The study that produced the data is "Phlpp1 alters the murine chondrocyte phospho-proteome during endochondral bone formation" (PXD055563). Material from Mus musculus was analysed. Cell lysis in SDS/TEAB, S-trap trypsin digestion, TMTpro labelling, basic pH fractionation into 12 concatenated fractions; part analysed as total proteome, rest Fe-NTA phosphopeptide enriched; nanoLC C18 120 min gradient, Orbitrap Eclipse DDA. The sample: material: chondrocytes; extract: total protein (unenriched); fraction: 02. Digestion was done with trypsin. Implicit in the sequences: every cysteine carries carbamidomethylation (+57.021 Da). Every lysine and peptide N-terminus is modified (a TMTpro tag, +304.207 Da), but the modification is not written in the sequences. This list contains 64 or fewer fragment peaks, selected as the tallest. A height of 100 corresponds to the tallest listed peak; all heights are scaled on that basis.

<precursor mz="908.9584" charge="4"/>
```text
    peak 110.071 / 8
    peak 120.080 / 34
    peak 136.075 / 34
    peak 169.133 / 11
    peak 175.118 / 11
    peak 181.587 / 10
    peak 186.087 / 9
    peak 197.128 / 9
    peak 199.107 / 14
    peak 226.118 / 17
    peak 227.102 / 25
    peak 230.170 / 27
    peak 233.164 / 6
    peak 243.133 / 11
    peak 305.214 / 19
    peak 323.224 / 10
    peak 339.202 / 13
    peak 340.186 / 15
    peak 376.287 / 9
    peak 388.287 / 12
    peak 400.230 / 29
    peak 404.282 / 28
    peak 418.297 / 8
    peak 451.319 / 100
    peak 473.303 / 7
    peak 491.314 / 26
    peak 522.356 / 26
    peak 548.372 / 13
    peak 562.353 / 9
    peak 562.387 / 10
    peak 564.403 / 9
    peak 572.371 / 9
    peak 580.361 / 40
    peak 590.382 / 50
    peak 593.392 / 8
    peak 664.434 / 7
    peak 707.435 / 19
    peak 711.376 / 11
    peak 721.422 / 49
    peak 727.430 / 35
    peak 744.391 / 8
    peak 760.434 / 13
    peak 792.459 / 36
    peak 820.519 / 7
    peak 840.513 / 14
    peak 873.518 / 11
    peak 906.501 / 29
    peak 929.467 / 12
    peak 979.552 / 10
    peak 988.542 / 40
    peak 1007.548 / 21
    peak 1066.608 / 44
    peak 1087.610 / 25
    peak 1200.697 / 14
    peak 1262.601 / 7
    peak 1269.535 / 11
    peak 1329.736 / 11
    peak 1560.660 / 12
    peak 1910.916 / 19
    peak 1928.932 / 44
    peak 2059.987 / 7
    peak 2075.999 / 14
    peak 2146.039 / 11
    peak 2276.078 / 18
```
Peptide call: VSVMANTPSGPVEAFDFAEYQPELFEK and a sodium ion in place of a proton (+21.982 Da), position not fixed by the fragments
Est. probability: 90%
Competing matches: none
Source protein: Collagen alpha-3(VI) chain (Col6a3, E9PWQ3) | Location: 1884-1910 | Precursor neutral mass: 3631.804 Da
Peak assignments: 451.319 = y1 | 580.361 = y2 | 727.430 = y3 | 840.513 = y4 | 1066.608 = y6 | 404.282 = b1 | 491.314 = b2 | 590.382 = b3 | 721.422 = b4 | 792.459 = b5 | 906.501 = b6 | 1007.548 = b7 | 1928.932 = b16 | 2075.999 = b17 | 2276.078 = b19 | 562.353 = y2-H2O | 473.303 = b2-H2O | 572.371 = b3-H2O | 1910.916 = b16-H2O | 376.287 = a1 | 562.387 = a3 | 979.552 = a7 | 169.133 = int(PV-CO) | 186.087 = int(AN) | 197.128 = int(PV) | 199.107 = int(TP) | 226.118 = int(QP) | 227.102 = int(PE) | 243.133 = int(EL) | 340.186 = int(PEL) | 120.080 = imm. F | 136.075 = imm. Y | 305.214 = tag ion